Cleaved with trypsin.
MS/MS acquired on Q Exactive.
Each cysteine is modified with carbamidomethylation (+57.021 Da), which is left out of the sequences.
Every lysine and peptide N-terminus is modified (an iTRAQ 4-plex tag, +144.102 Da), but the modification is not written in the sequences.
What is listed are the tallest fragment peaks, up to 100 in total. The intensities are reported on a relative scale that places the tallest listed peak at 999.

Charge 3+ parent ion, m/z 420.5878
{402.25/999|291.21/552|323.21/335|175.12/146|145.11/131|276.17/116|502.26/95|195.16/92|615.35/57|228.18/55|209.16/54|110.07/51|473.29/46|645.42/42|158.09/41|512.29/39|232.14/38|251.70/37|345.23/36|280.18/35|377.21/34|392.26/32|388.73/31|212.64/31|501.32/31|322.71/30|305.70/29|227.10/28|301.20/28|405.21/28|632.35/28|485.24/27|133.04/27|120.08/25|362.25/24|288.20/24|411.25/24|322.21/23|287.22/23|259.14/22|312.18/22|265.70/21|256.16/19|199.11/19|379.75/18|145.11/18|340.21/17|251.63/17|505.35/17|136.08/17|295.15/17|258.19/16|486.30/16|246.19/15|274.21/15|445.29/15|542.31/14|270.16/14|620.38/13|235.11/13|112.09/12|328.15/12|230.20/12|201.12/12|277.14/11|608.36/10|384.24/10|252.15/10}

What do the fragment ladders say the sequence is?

The precursor m/z of 420.5878 at charge 3+ translates to a neutral mass of 1258.742 Da.

y series, read from the C-terminus, beginning at water plus a proton (19.018):
y1 175.12: +156.10 = R
y2 276.17: +101.05 = T
y3 405.21: +129.04 = E
y4 502.26: +97.05 = P
y5 615.35: +113.09 = L/I
What is left from the last y ion to MH+: 644.40 = an unread stretch

Putting the steps together: {644.40}LPETR. This is not a full sequence. Read L as L or I.

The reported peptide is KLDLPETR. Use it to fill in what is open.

The gap of 644.40 is [iTRAQ4plex]-K[iTRAQ4plex]LD, calculated 644.410.
The peptide's calculated mass is 1258.749 Da.

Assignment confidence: almost certain, 99%
Peaks accounted for:
112.09	Imm-R-NH3
145.11	intact tag
158.09	y1-NH3
175.12	y1
209.16	b1++
251.63	y4++
259.14	y2-NH3
265.70	b2++
276.17	y2
323.21	b3++
328.15	int PET
379.75	b4++
405.21	y3
485.24	y4-NH3
502.26	y4
615.35	y5
645.42	b3